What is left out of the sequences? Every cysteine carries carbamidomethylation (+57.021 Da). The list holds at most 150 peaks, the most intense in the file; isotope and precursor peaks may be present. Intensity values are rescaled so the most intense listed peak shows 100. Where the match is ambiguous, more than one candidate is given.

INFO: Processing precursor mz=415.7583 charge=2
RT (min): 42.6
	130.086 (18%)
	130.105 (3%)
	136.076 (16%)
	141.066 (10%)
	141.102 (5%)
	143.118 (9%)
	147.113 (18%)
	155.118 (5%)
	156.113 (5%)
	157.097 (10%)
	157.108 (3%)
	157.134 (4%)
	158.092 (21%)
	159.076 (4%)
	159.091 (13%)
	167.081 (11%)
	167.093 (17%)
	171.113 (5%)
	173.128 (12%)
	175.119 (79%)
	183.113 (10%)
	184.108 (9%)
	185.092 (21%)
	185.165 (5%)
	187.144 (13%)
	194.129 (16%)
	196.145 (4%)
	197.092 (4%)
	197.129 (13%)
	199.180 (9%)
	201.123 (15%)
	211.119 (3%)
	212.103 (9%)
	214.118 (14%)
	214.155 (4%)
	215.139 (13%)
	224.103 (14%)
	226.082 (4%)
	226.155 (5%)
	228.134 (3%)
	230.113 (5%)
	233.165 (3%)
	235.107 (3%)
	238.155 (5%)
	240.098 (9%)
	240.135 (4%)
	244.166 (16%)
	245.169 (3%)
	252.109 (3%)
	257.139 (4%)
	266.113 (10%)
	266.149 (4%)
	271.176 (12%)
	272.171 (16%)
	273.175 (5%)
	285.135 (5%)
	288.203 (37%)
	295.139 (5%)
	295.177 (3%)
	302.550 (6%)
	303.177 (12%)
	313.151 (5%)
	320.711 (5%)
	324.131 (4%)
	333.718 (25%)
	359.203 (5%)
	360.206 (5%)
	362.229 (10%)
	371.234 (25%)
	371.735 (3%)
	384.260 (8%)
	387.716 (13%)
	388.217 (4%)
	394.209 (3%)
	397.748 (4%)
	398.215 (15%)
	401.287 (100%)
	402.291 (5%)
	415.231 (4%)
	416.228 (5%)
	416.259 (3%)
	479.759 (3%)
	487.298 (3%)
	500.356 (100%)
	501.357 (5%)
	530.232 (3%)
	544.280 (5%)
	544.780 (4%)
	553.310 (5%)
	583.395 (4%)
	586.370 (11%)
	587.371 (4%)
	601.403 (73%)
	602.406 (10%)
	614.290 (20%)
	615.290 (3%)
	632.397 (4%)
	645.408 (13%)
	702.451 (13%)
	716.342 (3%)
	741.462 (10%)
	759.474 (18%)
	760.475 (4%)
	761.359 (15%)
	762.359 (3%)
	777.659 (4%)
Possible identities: {"AGTTVILR": "99%"}
Mods: none | Molecular formula: C36H67N11O11 | Theoretical neutral mass: 829.5022 Da | Error: -0.1 ppm | Matched intensity: 49% | Backbone bonds with an ion: 7 of 7 | Protein match: Uncharacterized protein At4g28440 family (KK1_026206, A0A151SAS0) | Location: 98-105 | Species: Cajanus cajan | Precursor neutral mass: 829.502 Da | Stretches of unproven order: none
Fragment annotation:
  175.119 y1
  288.203 y2
  401.287 y3
  500.356 y4
  601.403 y5
  702.451 y6
  759.474 y7
  230.113 b3
  157.108 y1-H2O
  158.092 y1-NH3
  271.176 y2-NH3
  384.260 y3-NH3
  583.395 y5-H2O
  741.462 y7-H2O
  371.234 y7-H2O(2+)
  212.103 b3-H2O
  313.151 b4-H2O
  141.066 int(GT-H2O)
  159.076 int(GT)
  173.128 int(TV-CO)
  183.113 int(TV-H2O)
  201.123 int(TV)
  371.735 y7-H2O(2+)+i
  402.291 y3+i
  501.357 y4+i
  602.406 y5+i
  760.475 y7+i

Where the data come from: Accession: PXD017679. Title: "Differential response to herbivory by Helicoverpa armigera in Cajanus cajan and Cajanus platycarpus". Organism(s): Cajanus cajan. Conditions of this sample: material: leaf. Proteolytic enzyme: trypsin. Measured on Q Exactive HF.